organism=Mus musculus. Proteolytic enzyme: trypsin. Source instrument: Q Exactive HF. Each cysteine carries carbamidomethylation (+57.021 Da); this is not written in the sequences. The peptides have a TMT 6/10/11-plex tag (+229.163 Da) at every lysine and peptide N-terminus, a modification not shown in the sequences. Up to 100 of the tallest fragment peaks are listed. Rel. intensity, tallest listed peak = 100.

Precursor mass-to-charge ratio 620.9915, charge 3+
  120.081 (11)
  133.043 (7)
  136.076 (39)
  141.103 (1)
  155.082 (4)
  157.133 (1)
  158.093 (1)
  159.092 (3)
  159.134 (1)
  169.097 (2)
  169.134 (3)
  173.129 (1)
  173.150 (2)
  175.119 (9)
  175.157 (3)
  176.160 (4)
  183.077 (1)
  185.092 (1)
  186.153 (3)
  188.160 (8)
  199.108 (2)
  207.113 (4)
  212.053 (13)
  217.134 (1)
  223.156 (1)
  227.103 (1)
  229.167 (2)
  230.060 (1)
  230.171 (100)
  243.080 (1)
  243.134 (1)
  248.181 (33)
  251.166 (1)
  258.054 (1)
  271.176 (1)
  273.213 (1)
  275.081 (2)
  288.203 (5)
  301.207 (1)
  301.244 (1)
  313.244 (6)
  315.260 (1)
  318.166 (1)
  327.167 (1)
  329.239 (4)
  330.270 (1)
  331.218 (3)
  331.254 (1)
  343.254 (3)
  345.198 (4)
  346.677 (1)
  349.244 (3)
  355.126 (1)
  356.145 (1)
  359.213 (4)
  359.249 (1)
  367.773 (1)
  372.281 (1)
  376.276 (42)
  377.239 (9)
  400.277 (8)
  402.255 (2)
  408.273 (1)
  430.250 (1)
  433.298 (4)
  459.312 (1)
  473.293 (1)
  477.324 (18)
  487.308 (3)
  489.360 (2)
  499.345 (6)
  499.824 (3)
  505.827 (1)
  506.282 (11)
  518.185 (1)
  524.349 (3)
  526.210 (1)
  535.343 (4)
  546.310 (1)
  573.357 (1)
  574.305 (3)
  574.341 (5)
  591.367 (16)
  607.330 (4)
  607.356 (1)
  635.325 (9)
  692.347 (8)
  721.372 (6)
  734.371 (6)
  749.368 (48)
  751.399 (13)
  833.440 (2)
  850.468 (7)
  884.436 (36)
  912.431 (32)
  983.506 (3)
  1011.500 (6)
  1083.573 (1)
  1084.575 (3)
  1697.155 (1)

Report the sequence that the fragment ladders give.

Precursor neutral mass is 1859.953 Da (m/z 620.9915, charge state 3+).

y ions in order from the C-terminus, measured from water plus a proton (19.018):
y1 376.276: +357.258 = K(+229.16)
y2 477.324: +101.048 = T
y3 591.367: +114.043 = N
y4 751.399: +160.032 = C(+57.02)
y5 850.468: +99.069 = V
The whole peptide (MH+) lies 1010.49 above the last y ion, matching an unresolved gap

From a start of one proton (1.007), the b ions read from the N-terminal end:
b1 377.239: +376.232 = F with the terminal +229.16
b2 506.282: +129.043 = E
b3 635.325: +129.043 = E
b4 692.347: +57.022 = G
b5 749.368: +57.021 = G
b6 912.431: +163.063 = Y
b7 1011.500: +99.069 = V

Match: FEEGGYVVCNTK, calculated mass 1859.949 Da.

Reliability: 0.99
What each peak is: immonium F 120.081, immonium C(cam) 133.043, immonium Y 136.076, cleaved tag 230.171, internal-CN 275.081, a1 349.244, y1-NH3 359.249, y1 376.276, b1 377.239, y2-H2O 459.312, y2 477.324, b2 506.282, y3-H2O 573.357, y3-NH3 574.341, y3 591.367, a3 607.330, b3 635.325, b4 692.347, a5 721.372, y4-NH3 734.371, b5 749.368, y4 751.399, y5-NH3 833.440, y5 850.468, a6 884.436, b6 912.431, a7 983.506, b7 1011.500